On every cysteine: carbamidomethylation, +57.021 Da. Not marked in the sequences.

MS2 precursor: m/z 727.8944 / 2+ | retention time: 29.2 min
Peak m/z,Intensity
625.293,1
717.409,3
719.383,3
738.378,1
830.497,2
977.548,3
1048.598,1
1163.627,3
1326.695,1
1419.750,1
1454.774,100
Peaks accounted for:
717.41 → y7
830.50 → y8 +I
977.55 → y9 +F
1048.60 → y10 +A
1163.63 → y11 +D
1326.70 → y12 +Y
625.29 → b5
738.38 → b6 +I
719.38 → parent-NH3++
1454.77 → parent
Candidates, best first:
1. KYDAFIASDALIK: strong
PTMs: none
Precursor mass error: -5.1 ppm
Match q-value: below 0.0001
From protein: Ribosomal protein (PDIGIT_LOCUS1163, A0A9W4U2S2)
Order taken from the database: A7-K13

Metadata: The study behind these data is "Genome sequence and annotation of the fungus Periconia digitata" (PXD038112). The sample analysed here came from Periconia digitata. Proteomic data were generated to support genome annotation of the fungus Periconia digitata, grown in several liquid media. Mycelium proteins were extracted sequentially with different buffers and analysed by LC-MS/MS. Sample conditions: strain: Y3 (CNCM I-4278); material: mycelium. Digestion protease: trypsin. MS instrument: timsTOF Pro.